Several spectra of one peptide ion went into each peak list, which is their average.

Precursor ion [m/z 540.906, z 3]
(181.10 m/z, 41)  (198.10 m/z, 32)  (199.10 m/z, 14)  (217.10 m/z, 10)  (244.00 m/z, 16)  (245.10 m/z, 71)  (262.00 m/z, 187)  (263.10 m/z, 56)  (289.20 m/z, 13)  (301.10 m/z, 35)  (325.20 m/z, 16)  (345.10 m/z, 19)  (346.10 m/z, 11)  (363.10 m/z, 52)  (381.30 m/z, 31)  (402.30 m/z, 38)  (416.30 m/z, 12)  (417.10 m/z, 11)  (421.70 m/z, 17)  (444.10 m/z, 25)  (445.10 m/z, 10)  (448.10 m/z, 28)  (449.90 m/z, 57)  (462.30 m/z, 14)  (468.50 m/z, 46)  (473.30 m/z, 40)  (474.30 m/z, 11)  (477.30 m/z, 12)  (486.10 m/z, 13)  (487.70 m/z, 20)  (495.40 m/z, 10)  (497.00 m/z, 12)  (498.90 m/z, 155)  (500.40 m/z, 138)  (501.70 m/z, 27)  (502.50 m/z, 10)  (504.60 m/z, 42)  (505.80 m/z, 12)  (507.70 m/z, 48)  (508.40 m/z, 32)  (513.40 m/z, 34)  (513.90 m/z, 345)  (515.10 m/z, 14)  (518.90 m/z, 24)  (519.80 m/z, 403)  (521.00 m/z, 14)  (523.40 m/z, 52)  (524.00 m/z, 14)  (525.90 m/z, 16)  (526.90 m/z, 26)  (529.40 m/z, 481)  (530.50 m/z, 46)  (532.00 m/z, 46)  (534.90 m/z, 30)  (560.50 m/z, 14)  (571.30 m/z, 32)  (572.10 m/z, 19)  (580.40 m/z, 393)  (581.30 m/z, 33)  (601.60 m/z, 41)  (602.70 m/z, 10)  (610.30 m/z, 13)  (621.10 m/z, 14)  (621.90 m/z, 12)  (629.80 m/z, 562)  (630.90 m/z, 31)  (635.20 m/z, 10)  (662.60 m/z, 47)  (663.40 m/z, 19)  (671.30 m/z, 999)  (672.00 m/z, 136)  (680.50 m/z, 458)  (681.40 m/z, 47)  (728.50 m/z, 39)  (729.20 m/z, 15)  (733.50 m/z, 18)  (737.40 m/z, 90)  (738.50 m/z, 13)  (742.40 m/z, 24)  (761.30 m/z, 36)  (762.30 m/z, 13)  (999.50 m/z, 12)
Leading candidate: M(ox)NTVC(cam)THC(cam)QAINR (secure)
Cleavages seen: 9 of 12 | Source protein: Thioredoxin 2 (trxC, P0AGG4) | Order not shown by the fragments: C8-Q9, I11-R13
Annotation: 245.10 b2-NH3; 262.00 b2; 363.10 b3; 402.30 y3; 444.10 b4-H2O; 445.10 b4-H2O isotope; 449.90 y7 2+; 473.30 y4; 474.30 y4 isotope; 500.40 y8 2+; 580.40 y9 2+; 629.80 y10 2+; 671.30 y11-H2O 2+; 680.50 y11 2+; 737.40 y12 2+; 761.30 y6; 762.30 y6 isotope

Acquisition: The sample comes from Escherichia coli. Fragmentation technique: CID. Fragment tolerance: 0.5 m/z.